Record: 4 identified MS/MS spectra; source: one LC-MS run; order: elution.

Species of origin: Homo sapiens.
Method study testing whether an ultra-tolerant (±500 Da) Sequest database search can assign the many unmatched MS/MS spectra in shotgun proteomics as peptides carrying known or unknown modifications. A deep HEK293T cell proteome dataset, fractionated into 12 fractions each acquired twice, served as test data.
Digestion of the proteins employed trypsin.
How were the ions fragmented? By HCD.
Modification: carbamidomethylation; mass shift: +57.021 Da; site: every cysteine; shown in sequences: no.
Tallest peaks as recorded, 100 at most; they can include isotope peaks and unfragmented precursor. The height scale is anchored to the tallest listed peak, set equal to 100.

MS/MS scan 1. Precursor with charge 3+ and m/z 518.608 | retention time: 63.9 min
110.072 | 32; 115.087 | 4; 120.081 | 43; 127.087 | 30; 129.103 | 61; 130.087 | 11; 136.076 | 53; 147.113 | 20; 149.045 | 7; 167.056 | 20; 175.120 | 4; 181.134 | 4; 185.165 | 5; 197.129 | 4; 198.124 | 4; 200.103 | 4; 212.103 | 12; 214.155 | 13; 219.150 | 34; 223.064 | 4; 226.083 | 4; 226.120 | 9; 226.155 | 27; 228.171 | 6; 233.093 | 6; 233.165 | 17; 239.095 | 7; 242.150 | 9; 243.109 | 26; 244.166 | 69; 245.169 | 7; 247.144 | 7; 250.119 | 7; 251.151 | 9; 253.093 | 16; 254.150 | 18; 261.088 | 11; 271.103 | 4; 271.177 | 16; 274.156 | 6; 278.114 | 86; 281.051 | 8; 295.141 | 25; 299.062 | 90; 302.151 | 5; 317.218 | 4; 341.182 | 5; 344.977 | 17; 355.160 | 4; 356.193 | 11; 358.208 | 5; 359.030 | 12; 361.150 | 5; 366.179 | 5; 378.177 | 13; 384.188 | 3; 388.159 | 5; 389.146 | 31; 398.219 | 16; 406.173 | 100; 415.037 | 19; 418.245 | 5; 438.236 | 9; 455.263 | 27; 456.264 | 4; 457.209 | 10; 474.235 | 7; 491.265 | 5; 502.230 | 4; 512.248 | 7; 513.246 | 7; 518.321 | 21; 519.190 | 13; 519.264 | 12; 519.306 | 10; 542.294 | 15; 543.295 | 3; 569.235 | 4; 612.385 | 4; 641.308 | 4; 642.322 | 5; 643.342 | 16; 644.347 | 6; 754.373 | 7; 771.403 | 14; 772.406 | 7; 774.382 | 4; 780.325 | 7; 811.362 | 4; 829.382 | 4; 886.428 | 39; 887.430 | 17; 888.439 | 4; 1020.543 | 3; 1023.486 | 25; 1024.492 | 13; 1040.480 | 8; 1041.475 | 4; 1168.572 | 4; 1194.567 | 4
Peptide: [+43.0058]-VKFIHDQTSPNPK
Chance of being right: 0.98
Modifications: carbamylation on the N-terminus; Calculated mass: 1552.7998 Da; Measured neutral mass: 1552.802 Da; Order not shown by the fragments: V1-K2
Assignments: y1 +K = 147.11, y2 +P = 244.17, y3 +N = 358.21, y4 +P = 455.26, y5 +S = 542.29, y6 +T = 643.34, y7 +Q = 771.40, y8 +D = 886.43, y9 +H = 1023.49, y9^2 = 512.25, y11^2 +FI = 642.32, b2 +[+43.0058]-VK = 271.18, b3 +F = 418.25, y1-18 = 129.10, y1-17 = 130.09, y2-18 = 226.16, y3-17 = 341.18, y4-17 = 438.24, y7-17 = 754.37, b2-17 = 254.15, b2-18^2 = 127.09, a1 = 115.09, IHD internal = 366.18, FIH internal = 398.22, FIHD internal = 513.25, imm(H) = 110.07, imm(F) = 120.08, y2+i = 245.17, y4+i = 456.26, y5+i = 543.30, y6+i = 644.35, y7+i = 772.41, y8+i = 887.43, y8+2i = 888.44, y9+i = 1024.49

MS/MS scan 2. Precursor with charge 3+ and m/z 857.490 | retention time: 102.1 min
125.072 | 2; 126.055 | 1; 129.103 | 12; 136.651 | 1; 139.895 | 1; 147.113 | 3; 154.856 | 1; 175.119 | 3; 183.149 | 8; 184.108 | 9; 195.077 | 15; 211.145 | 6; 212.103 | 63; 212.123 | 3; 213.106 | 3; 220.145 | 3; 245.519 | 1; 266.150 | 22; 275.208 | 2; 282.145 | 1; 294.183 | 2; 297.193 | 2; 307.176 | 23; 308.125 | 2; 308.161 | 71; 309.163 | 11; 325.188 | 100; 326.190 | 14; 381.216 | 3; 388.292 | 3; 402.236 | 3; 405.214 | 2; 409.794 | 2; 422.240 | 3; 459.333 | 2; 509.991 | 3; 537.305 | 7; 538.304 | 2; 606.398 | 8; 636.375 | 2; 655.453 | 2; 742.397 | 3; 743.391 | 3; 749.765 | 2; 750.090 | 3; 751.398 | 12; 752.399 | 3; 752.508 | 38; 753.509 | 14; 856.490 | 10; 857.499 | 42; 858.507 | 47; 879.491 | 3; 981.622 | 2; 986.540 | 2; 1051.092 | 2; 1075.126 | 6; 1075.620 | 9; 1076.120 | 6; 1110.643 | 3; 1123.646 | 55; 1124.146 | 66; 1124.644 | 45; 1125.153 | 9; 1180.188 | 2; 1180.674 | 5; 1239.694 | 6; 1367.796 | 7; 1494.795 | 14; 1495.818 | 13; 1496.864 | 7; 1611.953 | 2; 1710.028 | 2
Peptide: NPLPPSVGVVDKKEETQPPVALKK
Chance of being right: 0.99
Modifications: none; Calculated mass: 2569.4479 Da; Measured neutral mass: 2569.448 Da; Order not shown by the fragments: N1-P2, P5-K12, T16-Q17, P19-V20
Assignments: y1 +K = 147.11, y2 +K = 275.21, y3 +L = 388.29, y4 +A = 459.33, y6 +PV = 655.45, y7 +P = 752.51, y9 +TQ = 981.62, y10 +E = 1110.64, y11 +E = 1239.69, y12 +K = 1367.80, y20^2 = 1075.13, y21^2 +P = 1123.65, y22^2 +L = 1180.19, b2 +NP = 212.10, b3 +L = 325.19, b4 +P = 422.24, y1-18 = 129.10, b2-17 = 195.08, b3-18 = 307.18, b3-17 = 308.16, b4-17 = 405.21, a2 = 184.11, a3 = 297.19, prec^3 = 857.50, PL-28 internal = 183.15, PL internal = 211.15, PPS internal = 282.15, PPV internal = 294.18, PPSV internal = 381.22, PPSVGV internal = 537.31, PPVALK internal = 606.40, b2+i = 213.11, b3-17+i = 309.16, b3+i = 326.19, PPSVGV internal+i = 538.30, y7+i = 753.51, y20^2+i = 1075.62, y20^2+2i = 1076.12, y21^2+i = 1124.15, y21^2+2i = 1124.64, y21^2+3i = 1125.15

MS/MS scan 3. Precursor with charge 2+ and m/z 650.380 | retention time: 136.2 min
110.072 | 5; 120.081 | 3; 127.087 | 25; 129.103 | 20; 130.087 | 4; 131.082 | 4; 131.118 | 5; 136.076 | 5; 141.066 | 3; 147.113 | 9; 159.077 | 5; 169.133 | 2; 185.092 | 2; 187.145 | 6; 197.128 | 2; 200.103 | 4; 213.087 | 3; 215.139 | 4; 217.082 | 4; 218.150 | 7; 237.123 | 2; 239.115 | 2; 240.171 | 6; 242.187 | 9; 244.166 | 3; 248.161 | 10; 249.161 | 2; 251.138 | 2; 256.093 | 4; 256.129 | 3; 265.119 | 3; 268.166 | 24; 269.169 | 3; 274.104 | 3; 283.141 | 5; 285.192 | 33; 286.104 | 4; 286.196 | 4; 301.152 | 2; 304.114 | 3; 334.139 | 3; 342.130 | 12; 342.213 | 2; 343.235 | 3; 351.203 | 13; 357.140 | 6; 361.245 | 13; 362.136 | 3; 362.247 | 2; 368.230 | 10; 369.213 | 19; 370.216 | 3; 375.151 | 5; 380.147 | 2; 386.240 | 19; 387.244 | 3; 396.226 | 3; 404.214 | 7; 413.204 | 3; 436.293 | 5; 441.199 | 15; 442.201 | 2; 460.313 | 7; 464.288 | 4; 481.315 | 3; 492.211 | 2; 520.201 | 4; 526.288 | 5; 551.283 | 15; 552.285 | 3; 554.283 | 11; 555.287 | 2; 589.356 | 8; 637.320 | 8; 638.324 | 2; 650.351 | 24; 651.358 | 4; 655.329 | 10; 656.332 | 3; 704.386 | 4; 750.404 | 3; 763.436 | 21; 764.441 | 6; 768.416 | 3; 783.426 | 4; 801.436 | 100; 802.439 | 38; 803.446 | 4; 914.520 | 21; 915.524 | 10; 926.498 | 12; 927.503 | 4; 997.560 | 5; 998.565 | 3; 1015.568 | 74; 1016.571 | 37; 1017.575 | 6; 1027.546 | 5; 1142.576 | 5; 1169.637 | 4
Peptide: [+43.0058]-LKTLPDEVLTK
Chance of being right: 0.95
Modifications: carbamylation on the N-terminus; Calculated mass: 1298.7446 Da; Measured neutral mass: 1298.745 Da; Order not shown by the fragments: L1-K2
Assignments: y1 +K = 147.11, y2 +T = 248.16, y3 +L = 361.25, y4 +V = 460.31, y5 +E = 589.36, y6 +D = 704.39, y7 +P = 801.44, y8 +L = 914.52, y9 +T = 1015.57, b2 +[+43.0058]-LK = 285.19, b3 +T = 386.24, y1-17 = 130.09, y3-18 = 343.24, y7-18 = 783.43, y9-18 = 997.56, b2-17 = 268.17, b3-18 = 368.23, b3-17 = 369.21, b4-18 = 481.32, a1 = 129.10, PD-28 internal = 185.09, TL-28 internal = 187.15, TL-18 internal = 197.13, PD internal = 213.09, TL internal = 215.14, PDE internal = 342.13, PDEV internal = 441.20, PDEVL internal = 554.28, PDEVLT internal = 655.33, y2+i = 249.16, b2-17+i = 269.17, b2+i = 286.20, y3+i = 362.25, b3-17+i = 370.22, b3+i = 387.24, PDEV internal+i = 442.20, PDEVL internal+i = 555.29, PDEVLT internal+i = 656.33, y7+i = 802.44, y7+2i = 803.45, y8+i = 915.52, y9-18+i = 998.57, y9+i = 1016.57, y9+2i = 1017.58

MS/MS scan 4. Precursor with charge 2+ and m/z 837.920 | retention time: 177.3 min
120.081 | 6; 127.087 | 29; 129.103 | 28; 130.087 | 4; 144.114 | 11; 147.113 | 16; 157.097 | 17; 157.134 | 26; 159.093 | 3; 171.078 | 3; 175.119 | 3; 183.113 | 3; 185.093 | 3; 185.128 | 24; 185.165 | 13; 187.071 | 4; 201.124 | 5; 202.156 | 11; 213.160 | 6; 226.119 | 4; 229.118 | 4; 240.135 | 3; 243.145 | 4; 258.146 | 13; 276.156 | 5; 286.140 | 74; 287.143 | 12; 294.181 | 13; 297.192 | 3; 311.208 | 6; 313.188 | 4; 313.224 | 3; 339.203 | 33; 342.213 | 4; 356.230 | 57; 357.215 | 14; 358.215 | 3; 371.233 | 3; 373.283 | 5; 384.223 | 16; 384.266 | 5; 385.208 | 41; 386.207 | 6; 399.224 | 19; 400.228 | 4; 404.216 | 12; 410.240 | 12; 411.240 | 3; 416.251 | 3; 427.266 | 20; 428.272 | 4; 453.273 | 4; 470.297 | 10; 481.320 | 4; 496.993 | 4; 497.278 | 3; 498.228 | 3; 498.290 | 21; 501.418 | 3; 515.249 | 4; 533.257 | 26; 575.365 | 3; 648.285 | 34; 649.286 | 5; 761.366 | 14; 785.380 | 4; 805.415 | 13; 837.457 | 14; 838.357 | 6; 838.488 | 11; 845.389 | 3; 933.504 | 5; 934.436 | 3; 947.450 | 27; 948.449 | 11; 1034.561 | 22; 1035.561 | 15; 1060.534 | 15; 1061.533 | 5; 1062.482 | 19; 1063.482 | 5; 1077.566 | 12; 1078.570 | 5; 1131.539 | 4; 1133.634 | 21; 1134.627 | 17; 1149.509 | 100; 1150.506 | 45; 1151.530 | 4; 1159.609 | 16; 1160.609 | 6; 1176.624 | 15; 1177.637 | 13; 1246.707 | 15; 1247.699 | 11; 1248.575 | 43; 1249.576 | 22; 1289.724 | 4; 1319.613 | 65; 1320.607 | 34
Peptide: ALK[+43.0058]AVSDWIDEQEK
Chance of being right: 0.85
Not ruled out: [+43.0058]-ALKAVSDWIDEQEK 0.15
Modifications: carbamylation on K3; Calculated mass: 1673.8261 Da; Measured neutral mass: 1673.825 Da; Order not shown by the fragments: A1-L2
Assignments under the best match: y1 +K = 147.11, y2 +E = 276.16, y3 +Q = 404.22, y4 +E = 533.26, y5 +D = 648.29, y6 +I = 761.37, y7 +W = 947.45, y8 +D = 1062.48, y9 +S = 1149.51, y10 +V = 1248.58, y11 +A = 1319.61, b2 +AL = 185.13, b3 +K[+43.0058] = 356.23, b4 +A = 427.27, y1-18 = 129.10, y1-17 = 130.09, y2-18 = 258.15, y4-18 = 515.25, b3-17 = 339.20, b4-17 = 410.24, a2 = 157.13, ID-28 internal = 201.12, ID internal = 229.12, K[+43.0058]A internal = 243.15, K[+43.0058]AV internal = 342.21, imm(W) = 159.09, b4-17+i = 411.24, b4+i = 428.27, y5+i = 649.29, y7+i = 948.45, y8+i = 1063.48, y9+i = 1150.51, y10+i = 1249.58, y11+i = 1320.61